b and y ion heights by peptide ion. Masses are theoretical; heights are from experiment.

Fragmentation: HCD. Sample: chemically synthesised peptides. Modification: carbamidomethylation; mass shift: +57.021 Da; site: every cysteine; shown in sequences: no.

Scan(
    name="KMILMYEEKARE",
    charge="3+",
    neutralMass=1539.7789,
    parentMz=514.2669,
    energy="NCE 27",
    mz=[148.0604,252.1505,260.1427,304.1616,316.6718,373.2268,375.1987,381.1931,462.7247,486.3109,503.2936,528.2449,584.7870,617.3513,632.3362,641.3290,706.8492,761.3788,780.4147,909.4573,924.4421,1038.4999,1055.4827,1168.5667],
    h=[0.04,0.03,0.05,0.03,0.12,0.05,0.13,0.04,0.10,0.06,0.13,0.19,0.45,0.12,0.18,0.77,1.00,0.13,0.06,0.06,0.13,0.02,0.10,0.05],
    annotation=["y1","y4^2","b2","y2","y5^2","b3","y3","y6^2","y7^2","b4","y4","y8^2","y9^2","b5","y5","y10^2","y11^2","y6","b6","b7","y7","b8","y8","y9"]
)

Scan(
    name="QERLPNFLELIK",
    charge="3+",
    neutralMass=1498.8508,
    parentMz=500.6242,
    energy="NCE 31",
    mz=[147.1128,260.1969,308.2074,312.6768,369.6983,373.2809,381.7416,414.2096,443.2325,487.2895,499.7745,502.3235,527.2936,564.2958,615.4076,621.8821,686.4034,738.3893,762.4760,876.5189,885.4577,973.5717,1127.5844],
    h=[0.79,0.60,0.08,0.06,0.11,0.40,0.07,0.12,0.17,0.10,0.06,1.00,0.26,0.05,0.67,0.10,0.17,0.36,0.31,0.10,0.17,0.04,0.05],
    annotation=["y1","y2","y5^2","b5^2","b6^2","y3","y6^2","b3","b7^2","y8^2","b8^2","y4","b4","b9^2","y5","y10^2","y11^2","b6","y6","y7","b7","y8","b9"]
)

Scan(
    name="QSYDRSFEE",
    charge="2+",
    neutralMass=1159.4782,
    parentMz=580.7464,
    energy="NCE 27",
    mz=[148.0604,216.0979,277.1030,369.1643,379.1612,424.1714,442.6985,473.2010,494.1881,507.2198,511.2035,516.7171,650.2892,667.3046,737.3213,782.3315,884.3897,945.3948,1013.4323,1032.4269],
    h=[1.00,0.23,0.20,0.01,0.04,0.05,0.02,0.06,0.01,0.22,0.02,0.01,0.04,0.19,0.04,0.26,0.14,0.55,0.15,0.28],
    annotation=["y1","b2","y2","b6^2","b3","y3","b7^2","y7^2","b4","b8^2","y4","y8^2","b5","y5","b6","y6","b7","y7","b8","y8"]
)

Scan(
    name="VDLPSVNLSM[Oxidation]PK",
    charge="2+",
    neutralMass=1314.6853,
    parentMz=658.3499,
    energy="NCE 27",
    mz=[147.1128,215.1026,244.1656,328.1867,353.1836,391.2010,402.7178,425.2395,478.2330,494.7602,512.2715,551.3022,591.3171,608.8157,611.3399,705.3600,725.3828,804.4284,838.4669,891.4604,925.4989,988.5132,1072.5343,1101.5973,1216.6241],
    h=[0.01,0.12,0.05,0.09,0.01,0.02,0.01,0.01,0.05,1.00,0.01,0.31,0.04,0.01,0.01,0.13,0.01,0.06,0.01,0.12,0.02,0.60,0.01,0.03,0.02],
    annotation=["y1","b2","y2","b3","y6^2","y3","y7^2","b4","y4","y9^2","b5","y10^2","y5","y11^2","b6","y6","b7","y7","b8","y8","b9","y9","b10","y10","y11"]
)